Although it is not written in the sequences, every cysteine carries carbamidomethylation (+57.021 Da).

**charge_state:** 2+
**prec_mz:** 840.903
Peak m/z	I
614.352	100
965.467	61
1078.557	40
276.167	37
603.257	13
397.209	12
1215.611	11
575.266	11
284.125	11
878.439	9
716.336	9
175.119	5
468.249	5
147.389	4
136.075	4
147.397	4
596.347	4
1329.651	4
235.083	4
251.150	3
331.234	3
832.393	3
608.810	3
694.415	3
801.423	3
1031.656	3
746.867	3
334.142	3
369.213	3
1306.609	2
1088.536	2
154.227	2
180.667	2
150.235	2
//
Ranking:
1. STYNHLSSWLTDTR (very high)
Molecular formula: C73H109N21O25 | Matched intensity: 53% | Precursor neutral mass: 1679.791 Da | Stretches of unproven order: S1-T2, S8-D12
Fragment annotation:
- 175.119: y1
- 276.167: y2
- 878.439: y7
- 965.467: y8
- 1078.557: y9
- 1215.611: y10
- 1329.651: y11
- 746.867: y12^2
- 603.257: b5
- 716.336: b6
- 334.142: b3-H2O
- 832.393: prec-NH3^2
- 251.150: internal-HL
- 136.075: Imm-Y

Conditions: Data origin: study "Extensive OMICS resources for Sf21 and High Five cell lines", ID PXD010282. Species in the dataset: Spodoptera frugiperda and Trichoplusia ni. Sample conditions: strain: High Five; material: cells; extract: tryptic peptides, high pH reversed-phase prefractionated; method: MaxQuant Andromeda peak list, HCD FTMS. Proteolysis: trypsin. Charge deconvolution was applied to those fragments whose charge was readable.